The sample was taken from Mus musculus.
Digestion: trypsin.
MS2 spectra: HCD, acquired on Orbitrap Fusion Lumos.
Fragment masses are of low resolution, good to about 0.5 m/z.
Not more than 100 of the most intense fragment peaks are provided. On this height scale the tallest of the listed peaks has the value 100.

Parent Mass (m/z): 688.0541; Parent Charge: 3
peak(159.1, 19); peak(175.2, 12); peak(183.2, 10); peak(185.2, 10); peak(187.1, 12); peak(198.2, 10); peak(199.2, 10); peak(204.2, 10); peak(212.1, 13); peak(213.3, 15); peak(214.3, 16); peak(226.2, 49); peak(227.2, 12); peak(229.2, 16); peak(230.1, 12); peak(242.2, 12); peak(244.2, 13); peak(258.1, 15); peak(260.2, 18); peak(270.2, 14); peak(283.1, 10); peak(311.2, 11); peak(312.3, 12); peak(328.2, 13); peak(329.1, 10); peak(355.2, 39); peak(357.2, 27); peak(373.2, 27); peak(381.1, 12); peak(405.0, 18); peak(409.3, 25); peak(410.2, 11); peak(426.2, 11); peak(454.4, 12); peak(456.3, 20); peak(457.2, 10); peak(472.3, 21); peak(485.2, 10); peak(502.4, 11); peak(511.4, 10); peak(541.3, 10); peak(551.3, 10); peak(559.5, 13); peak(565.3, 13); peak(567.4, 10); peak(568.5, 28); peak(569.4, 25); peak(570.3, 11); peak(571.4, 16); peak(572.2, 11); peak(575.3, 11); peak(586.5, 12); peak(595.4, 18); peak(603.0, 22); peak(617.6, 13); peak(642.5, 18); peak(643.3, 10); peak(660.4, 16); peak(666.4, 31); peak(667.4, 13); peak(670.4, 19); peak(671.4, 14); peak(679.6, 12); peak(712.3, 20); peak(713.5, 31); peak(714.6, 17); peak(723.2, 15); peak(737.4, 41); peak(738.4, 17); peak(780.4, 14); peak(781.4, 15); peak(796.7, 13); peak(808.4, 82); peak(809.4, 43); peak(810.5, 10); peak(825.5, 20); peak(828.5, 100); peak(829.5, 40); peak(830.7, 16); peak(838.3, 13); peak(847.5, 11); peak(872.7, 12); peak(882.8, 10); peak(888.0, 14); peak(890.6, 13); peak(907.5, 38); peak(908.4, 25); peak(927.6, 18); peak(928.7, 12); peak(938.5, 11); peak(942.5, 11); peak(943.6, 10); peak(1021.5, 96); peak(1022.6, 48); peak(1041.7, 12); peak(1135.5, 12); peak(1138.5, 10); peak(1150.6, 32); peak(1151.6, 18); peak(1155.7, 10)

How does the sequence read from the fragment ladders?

Precursor m/z 688.0541, charge 3+, neutral mass 2061.140 Da.

y series, C-terminal end first, starting from the mass of water plus a proton (19.018):
y2 260.2: +241.2 = maybe K/Q + L/I; order not shown
y3 373.2: +113.0 = L/I
y4 472.3: +99.1 = V
y5 571.4: +99.1 = V
y6 642.5: +71.1 = A
y7 713.5: +71.0 = A
y8 828.5: +115.0 = D
y9 927.6: +99.1 = V
y10 1041.7: +114.1 = N
y11 1155.7: +114.0 = N
Intact peptide (MH+) less the final y ion: 906.4 = an unassigned stretch

b-ion series, N-terminus onward, starting at 1.007 (a proton):
b(n) 409.3: +408.3 = an unassigned stretch
b(n) 595.4: +186.1 = W
b(n) 666.4: +71.0 = A
b(n) 737.4: +71.0 = A
b(n) 808.4: +71.0 = A
b(n) 907.5: +99.1 = V
b(n) 1021.5: +114.0 = N
b(n) 1135.5: +114.0 = N

Putting the steps together: [408.3 Da]WAAAVNNVDAAVVL[241.2 Da]. This is not a full sequence. Any L could be I.

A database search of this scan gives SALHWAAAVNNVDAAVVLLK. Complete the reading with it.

408.3 = SALH (calculated 408.212)
241.2 = LK (calculated 241.179)
Peptide mass: 2061.137 Da (calculated).

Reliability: 0.99
Assigned peaks:
- 260.2: y2
- 373.2: y3
- 472.3: y4
- 571.4: y5
- 642.5: y6
- 713.5: y7
- 828.5: y8
- 927.6: y9
- 1041.7: y10
- 1155.7: y11
- 409.3: b4
- 595.4: b5
- 666.4: b6
- 737.4: b7
- 808.4: b8
- 907.5: b9
- 1021.5: b10
- 511.4: b10^2+
- 1135.5: b11
- 568.5: b11^2+
- 242.2: y2-H2O
- 355.2: y3-H2O
- 244.2: a3
- 780.4: a8
- 454.4: y4-H2O or b9^2+
- 667.4: b6 isotope
- 714.6: y7 isotope
- 738.4: b7 isotope
- 809.4: b8 isotope
- 829.5: y8 isotope
- 908.4: b9 isotope
- 928.7: y9 isotope
- 1022.6: b10 isotope